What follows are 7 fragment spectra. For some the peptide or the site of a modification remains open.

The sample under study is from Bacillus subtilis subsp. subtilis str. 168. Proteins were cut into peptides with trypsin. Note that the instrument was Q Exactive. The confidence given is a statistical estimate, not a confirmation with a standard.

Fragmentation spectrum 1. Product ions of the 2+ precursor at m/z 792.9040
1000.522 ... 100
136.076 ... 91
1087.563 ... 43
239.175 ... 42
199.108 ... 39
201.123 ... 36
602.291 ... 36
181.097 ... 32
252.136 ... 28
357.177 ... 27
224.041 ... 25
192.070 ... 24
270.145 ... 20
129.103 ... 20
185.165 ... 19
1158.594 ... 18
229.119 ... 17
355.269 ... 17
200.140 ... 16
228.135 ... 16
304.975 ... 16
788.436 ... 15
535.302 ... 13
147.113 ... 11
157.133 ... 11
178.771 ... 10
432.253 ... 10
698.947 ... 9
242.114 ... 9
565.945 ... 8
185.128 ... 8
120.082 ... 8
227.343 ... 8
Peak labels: y9 1000.522, y10 1087.563, a2 201.123, internal PTA-H2O 252.136, internal PTAS 357.177, internal PTA 270.145, y11 1158.594, b2 229.119, y7 788.436, y4 432.253
Peptide: VEPTASPDAWVVSGR[+14.0157] - 0.35

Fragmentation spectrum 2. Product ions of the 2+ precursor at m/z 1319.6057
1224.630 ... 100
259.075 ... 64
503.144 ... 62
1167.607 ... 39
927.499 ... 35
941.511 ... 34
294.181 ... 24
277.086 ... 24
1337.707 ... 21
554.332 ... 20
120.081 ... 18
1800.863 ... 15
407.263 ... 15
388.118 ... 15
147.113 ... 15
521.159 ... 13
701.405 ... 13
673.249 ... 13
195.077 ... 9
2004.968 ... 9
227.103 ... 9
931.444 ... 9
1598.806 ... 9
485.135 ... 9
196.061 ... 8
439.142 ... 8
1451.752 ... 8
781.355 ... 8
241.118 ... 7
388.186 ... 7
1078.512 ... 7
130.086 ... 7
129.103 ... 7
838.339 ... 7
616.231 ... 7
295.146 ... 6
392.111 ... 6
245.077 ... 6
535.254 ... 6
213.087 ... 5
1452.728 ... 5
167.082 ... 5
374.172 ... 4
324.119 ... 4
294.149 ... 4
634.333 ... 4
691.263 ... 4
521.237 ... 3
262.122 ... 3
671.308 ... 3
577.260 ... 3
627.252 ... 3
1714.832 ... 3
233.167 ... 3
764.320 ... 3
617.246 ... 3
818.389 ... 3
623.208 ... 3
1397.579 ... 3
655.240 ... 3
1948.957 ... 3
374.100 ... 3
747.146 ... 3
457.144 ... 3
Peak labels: y10 1224.630, b2-H2O 259.075, b4-H2O 503.144, y9 1167.607, y7 927.499, y2 294.181, b2 277.086, y11 1337.707, y4 554.332, Imm-F 120.081, y15 1800.863, y3 407.263, b3-H2O 388.118, y1 147.113, b4 521.159, y5 701.405, b6-H2O 673.249, y17 2004.968, internal PE 227.103, y13 1598.806, y12 1451.752, internal PE[+14.0157] 241.118, y1-NH3 130.086, y1-H2O 129.103, b7 838.339, b5-H2O 616.231, internal FF 295.146, internal M[+15.9949]ED 392.111, internal ED 245.077, b2-CH4SO 213.087, internal PEF 374.172, b6 691.263, internal PEFF 521.237, b12-NH3 1397.579, internal M[+15.9949]ED-H2O 374.100
Peptide: EM[+15.9949]EDLGFSDFNLGPE[+14.0157]PEFFLFK - 0.75; alternatively EM[+15.9949]EDLGFSDFNLGPEPE[+14.0157]FFLFK - 0.15

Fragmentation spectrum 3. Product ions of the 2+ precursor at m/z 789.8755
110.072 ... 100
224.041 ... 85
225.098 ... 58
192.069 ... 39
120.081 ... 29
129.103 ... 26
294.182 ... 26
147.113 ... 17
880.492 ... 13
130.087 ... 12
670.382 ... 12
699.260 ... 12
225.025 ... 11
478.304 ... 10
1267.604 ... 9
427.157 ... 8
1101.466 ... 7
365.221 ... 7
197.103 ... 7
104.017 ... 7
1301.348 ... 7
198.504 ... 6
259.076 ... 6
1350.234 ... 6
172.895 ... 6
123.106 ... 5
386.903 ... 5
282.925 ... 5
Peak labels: Imm-H 110.072, b2 225.098, Imm-F 120.081, y1-H2O 129.103, y2 294.182, y1 147.113, y8 880.492, y1-NH3 130.087, b6 699.260, y4 478.304, y11 1267.604, b4 427.157, b10 1101.466, y3 365.221, a2 197.103
Peptide: HSSDE[+14.0157]EPFSALAFK - 0.45; alternatively HSSDEE[+14.0157]PFSALAFK - 0.45

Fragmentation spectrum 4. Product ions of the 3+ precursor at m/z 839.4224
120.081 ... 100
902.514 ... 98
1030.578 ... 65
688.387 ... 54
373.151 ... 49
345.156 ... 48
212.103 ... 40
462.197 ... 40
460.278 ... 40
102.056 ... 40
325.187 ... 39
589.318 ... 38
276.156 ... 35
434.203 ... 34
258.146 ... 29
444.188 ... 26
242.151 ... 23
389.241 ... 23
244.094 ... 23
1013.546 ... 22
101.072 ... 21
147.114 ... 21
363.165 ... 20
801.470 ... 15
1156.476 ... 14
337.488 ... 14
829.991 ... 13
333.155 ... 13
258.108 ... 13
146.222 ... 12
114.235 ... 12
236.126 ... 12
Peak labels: Imm-F 120.081, y8 902.514, y9 1030.578, y6 688.387, b4-H2O 373.151, internal PN 212.103, b5 462.197, y4 460.278, a1 102.056, internal PNL 325.187, y5 589.318, y2 276.156, a5 434.203, y2-H2O 258.146, b5-H2O 444.188, internal LQ 242.151, y3 389.241, b3 244.094, y9-NH3 1013.546, Imm-Q 101.072, y1 147.114, y7 801.470, b12-NH3 1156.476, internal GGFA 333.155
Peptide: EGGFAPNLGSNEEALQTIVEAIEK - 0.90
PTMs: none
Intensity explained: 86%
Peptide ends: one end was not made by the enzyme

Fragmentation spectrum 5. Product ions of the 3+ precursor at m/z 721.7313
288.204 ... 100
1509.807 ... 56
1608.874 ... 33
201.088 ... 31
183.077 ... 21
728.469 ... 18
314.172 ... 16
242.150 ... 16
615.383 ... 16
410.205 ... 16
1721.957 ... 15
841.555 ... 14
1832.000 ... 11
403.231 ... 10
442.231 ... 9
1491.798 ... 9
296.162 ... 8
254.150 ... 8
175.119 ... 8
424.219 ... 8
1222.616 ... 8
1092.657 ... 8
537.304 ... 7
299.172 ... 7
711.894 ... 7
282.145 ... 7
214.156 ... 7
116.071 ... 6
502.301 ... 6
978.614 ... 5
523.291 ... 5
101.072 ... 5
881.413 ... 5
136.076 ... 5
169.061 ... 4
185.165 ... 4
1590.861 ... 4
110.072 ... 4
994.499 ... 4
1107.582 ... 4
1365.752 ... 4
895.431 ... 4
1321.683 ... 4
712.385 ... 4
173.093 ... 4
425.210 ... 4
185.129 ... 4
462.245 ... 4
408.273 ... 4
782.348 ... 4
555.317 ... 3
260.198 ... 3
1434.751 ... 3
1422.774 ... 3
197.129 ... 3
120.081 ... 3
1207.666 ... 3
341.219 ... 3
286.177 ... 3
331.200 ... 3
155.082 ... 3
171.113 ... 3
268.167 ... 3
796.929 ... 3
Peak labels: y2 288.204, y14 1509.807, y15 1608.874, b2 201.088, b2-H2O 183.077, y6 728.469, b3 314.172, internal IQ 242.150, y5 615.383, y16 1721.957, y7 841.555, y17-H2O 1832.000, y3 403.231, b4 442.231, y14-H2O 1491.798, b3-H2O 296.162, y1 175.119, b4-H2O 424.219, y9 1092.657, b5-H2O 537.304, internal GIQ 299.172, y13++ 711.894, internal IQ-CO 214.156, a1 116.071, y4 502.301, y8 978.614, Imm-Q 101.072, y15-H2O 1590.861, Imm-H 110.072, y12 1365.752, a2 173.093, b5 555.317, y13 1422.774, internal QLV 341.219, a3 286.177, internal GI 171.113
Peptide: E[+14.0157]GIQLVSGGTDNHLILVDLR - 0.90
PTMs: methylation on E1
Intensity explained: 80%

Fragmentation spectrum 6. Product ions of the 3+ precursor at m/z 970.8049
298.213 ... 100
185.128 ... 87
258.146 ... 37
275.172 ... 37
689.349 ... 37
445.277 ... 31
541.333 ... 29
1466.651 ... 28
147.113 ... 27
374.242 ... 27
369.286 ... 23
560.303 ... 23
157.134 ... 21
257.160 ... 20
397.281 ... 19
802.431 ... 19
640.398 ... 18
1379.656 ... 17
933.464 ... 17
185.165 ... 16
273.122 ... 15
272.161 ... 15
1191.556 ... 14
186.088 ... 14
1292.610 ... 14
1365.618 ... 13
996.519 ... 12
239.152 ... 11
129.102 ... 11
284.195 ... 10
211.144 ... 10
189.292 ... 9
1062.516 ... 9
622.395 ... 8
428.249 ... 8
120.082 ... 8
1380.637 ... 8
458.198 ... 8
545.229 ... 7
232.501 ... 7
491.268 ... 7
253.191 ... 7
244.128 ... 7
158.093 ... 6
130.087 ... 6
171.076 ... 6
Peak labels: -
Peptide: unidentified

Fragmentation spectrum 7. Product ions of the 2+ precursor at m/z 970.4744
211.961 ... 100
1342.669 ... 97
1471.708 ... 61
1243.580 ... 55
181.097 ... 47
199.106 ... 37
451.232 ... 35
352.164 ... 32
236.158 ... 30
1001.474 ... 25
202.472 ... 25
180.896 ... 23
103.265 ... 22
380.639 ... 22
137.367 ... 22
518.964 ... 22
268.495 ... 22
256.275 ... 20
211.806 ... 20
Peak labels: y12 1342.669, y13 1471.708, y11 1243.580, internal PT-H2O 181.097, internal PT 199.106, b5-H2O 451.232, b4-H2O 352.164, y9 1001.474
Peptide: GNPTVEVE[+14.0157]VYTETGAFGR - 0.40